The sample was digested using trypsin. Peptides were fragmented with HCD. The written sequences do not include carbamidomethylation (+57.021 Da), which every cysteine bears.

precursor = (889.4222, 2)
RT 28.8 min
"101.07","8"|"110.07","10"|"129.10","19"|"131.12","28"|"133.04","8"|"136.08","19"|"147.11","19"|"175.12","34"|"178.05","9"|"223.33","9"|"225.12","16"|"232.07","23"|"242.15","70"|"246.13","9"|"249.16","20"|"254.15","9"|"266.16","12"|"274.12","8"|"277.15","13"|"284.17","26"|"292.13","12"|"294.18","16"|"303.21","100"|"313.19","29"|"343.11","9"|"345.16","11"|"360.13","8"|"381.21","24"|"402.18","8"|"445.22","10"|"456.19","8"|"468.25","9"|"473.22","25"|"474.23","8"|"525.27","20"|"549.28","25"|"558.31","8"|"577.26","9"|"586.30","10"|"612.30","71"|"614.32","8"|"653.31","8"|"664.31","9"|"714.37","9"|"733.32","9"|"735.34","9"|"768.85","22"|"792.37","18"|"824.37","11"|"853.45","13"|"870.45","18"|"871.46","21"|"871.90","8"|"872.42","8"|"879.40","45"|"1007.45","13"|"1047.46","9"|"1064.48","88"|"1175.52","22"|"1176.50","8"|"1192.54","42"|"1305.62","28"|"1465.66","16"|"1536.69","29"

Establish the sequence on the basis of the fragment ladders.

The precursor is at m/z 889.4222, its charge is 2+, and its neutral mass is 1776.830 Da.

y series, read from the C-terminus, starting from water plus a proton (19.018):
y1 175.12: +156.10 = R
y2 303.21: +128.09 = K
y4 549.28: +246.07 = possibly D + M
y5 664.31: +115.03 = D
y6 735.34: +71.03 = A
y7 792.37: +57.03 = G
y8 879.40: +87.03 = S
y9 1007.45: +128.05 = Q
y10 1064.48: +57.03 = G
y11 1192.54: +128.06 = Q
y12 1305.62: +113.08 = L/I
y13 1465.66: +160.04 = C(+57.02)
y14 1536.69: +71.03 = A
Last y ion to MH+: 241.15 = possibly L/I + Q

The b series is read from the N-terminus and starts from a proton (1.007):
b2 242.15: +241.14 = possibly L/I + Q
b3 313.19: +71.04 = A
b4 473.22: +160.03 = C(+57.02)
b5 586.30: +113.08 = L/I

Partial sequence: (241.14 Da)ACLQGQSGAD(246.07 Da)KR. Any L could be I.

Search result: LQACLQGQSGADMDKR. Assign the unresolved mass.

LQ accounts for the 241.14 gap (calc. 241.143).
MD accounts for the 246.07 gap (calc. 246.067).
Peptide mass: 1776.825 Da (calculated).

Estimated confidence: confident, 99%
Marked peaks:
* 101.07 = Imm-Q
* 133.04 = Imm-C(cam)
* 175.12 = y(1)
* 225.12 = b(2)-NH3
* 232.07 = AC internal
* 242.15 = b(2)
* 246.13 = CL-CO internal
* 274.12 = CL internal
* 303.21 = y(2)
* 313.19 = b(3)
* 345.16 = ACL internal
* 360.13 = QAC internal
* 402.18 = CLQ internal
* 445.22 = a(4)
* 456.19 = b(4)-NH3
* 473.22 = b(4)
* 549.28 = y(4)
* 558.31 = a(5)
* 586.30 = b(5)
* 653.31 = y(12)++
* 664.31 = y(5)
* 733.32 = y(13)++
* 735.34 = y(6)
* 768.85 = y(14)++
* 792.37 = y(7)
* 824.37 = y(15)-NH3++
* 879.40 = y(8)
* 1007.45 = y(9)
* 1047.46 = y(10)-NH3
* 1064.48 = y(10)
* 1175.52 = y(11)-NH3
* 1192.54 = y(11)
* 1305.62 = y(12)
* 1465.66 = y(13)
* 1536.69 = y(14)